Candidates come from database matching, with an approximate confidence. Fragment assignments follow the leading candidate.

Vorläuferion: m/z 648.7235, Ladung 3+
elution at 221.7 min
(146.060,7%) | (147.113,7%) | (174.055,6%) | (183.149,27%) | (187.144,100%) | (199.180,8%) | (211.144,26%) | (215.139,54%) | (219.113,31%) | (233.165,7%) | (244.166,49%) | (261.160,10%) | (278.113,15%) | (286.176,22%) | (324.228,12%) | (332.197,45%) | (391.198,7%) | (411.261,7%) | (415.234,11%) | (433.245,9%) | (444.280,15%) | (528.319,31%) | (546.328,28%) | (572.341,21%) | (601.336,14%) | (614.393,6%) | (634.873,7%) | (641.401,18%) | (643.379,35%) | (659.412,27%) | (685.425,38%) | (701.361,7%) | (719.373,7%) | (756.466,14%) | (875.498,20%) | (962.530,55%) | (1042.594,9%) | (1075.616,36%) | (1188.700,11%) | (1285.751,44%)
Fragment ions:
  147.113 y1
  183.149 internal IP-CO
  187.144 a2
  211.144 internal IP
  215.139 b2
  219.113 internal AF
  233.165 internal FL-CO
  244.166 y2
  261.160 internal FL
  278.113 internal SW[Trp->Kynurenin]
  286.176 b3
  324.228 internal LIP
  332.197 internal LAF
  391.198 internal LSW[Trp->Kynurenin]
  411.261 internal PLLS
  415.234 b4-H2O
  433.245 b4
  444.280 y4
  528.319 b5-H2O
  546.328 b5
  572.341 y5
  601.336 internal PLLSW[Trp->Kynurenin]
  641.401 b6-H2O
  643.379 y11²⁺
  659.412 b6
  685.425 y6
  756.466 b7
  875.498 y7
  962.530 y8
  1075.616 y9
  1188.700 y10
  1285.751 y11
Peptide matches:
1) TLAFLIPLLSW[Trp->Kynurenin]IQSLPK 90%
Modified residues: oxidation to kynurenine on W11
Monoisotopic mass: 1943.1496 Da
Precursor error: -0.5 ppm
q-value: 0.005
Observed mass: 1943.149 Da
Order taken from the database: T1-L2, S14-L15

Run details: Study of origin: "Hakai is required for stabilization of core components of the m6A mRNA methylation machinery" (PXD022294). Taxon: Drosophila melanogaster. Experimental condition: strain: S2R+; material: cells; genotype: control knockdown (lacZ dsRNA). enzyme=trypsin. The mass spectrometer used was Q Exactive Plus, with HCD as the fragmentation method.